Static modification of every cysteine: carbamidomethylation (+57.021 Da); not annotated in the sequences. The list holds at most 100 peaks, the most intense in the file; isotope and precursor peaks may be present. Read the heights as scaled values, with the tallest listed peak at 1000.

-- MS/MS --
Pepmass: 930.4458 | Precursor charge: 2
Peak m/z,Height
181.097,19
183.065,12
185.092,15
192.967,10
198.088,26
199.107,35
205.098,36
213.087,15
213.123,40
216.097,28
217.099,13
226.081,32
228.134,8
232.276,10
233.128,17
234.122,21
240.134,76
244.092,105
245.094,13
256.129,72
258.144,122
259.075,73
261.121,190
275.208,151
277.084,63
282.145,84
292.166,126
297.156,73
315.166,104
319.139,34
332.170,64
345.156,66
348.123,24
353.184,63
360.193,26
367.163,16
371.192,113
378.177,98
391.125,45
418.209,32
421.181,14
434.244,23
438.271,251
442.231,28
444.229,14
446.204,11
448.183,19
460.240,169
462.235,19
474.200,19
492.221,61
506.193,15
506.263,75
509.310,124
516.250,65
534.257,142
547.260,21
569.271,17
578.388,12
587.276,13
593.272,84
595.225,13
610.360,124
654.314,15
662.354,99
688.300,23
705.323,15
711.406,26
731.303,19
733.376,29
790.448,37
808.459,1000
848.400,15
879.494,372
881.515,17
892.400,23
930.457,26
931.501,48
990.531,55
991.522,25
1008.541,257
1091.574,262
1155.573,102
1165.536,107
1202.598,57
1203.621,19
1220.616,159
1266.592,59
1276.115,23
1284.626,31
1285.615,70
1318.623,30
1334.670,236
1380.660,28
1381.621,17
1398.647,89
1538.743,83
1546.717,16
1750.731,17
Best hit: SAVGFNEM(ox)EAPTTAYKK
Match probability: 99%
Alternative assignments: none
Modifications: oxidation on M8 | Formula: C81H126N20O28S | Explained intensity: 68% | Protein's organism: Homo sapiens | Order not shown by the fragments: S1-V3
Assignments:
internal-PT-H2O	181.097
internal-PT	199.107
internal-GF	205.098
internal-NE-CO	216.097
internal-NE-H2O	226.081
internal-AVG	228.134
b(3)-H2O	240.134
internal-NE	244.092
internal-NE 13C	245.094
b(3)	258.144
internal-EM(ox)-H2O	259.075
y(2)	275.208
internal-EM(ox)	277.084
internal-YK	292.166
b(4)-H2O	297.156
b(4)	315.166
internal-GFN	319.139
internal-M(ox)EA	348.123
internal-APTT	371.192
internal-VGFN	418.209
a(5)	434.244
y(3)	438.271
b(5)-H2O	444.229
internal-GFNE	448.183
b(5)	462.235
y(4)	509.310
internal-PTTAY	534.257
y(5)	610.360
internal-PTTAYK	662.354
b(7)-NH3	688.300
b(7)	705.323
y(6)	711.406
y(7)-H2O	790.448
y(7)	808.459
b(16)-H2O 2+	848.400
y(8)	879.494
y(9)-H2O	990.531
y(9)-NH3	991.522
y(9)	1008.541
y(10)-CH4SO	1091.574
y(10)	1155.573
y(11)-CH4SO	1220.616
y(11)-H2O	1266.592
y(11)	1284.626
y(12)-H2O	1380.660
y(12)-NH3	1381.621
y(12)	1398.647
y(14)-CH4SO	1538.743

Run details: Sample species: Homo sapiens. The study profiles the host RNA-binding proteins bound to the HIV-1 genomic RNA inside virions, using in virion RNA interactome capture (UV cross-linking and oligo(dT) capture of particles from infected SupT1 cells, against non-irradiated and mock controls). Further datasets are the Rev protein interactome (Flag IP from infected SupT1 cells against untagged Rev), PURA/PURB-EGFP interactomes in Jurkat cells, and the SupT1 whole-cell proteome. Conditions of this sample: strain: SupT1; material: Flag immunoprecipitate from cell lysate. Enzymatic digestion was performed using trypsin. The mass spectrometer was Q Exactive. Fragment peaks have been charge-reduced to 1+ wherever their charge could be determined.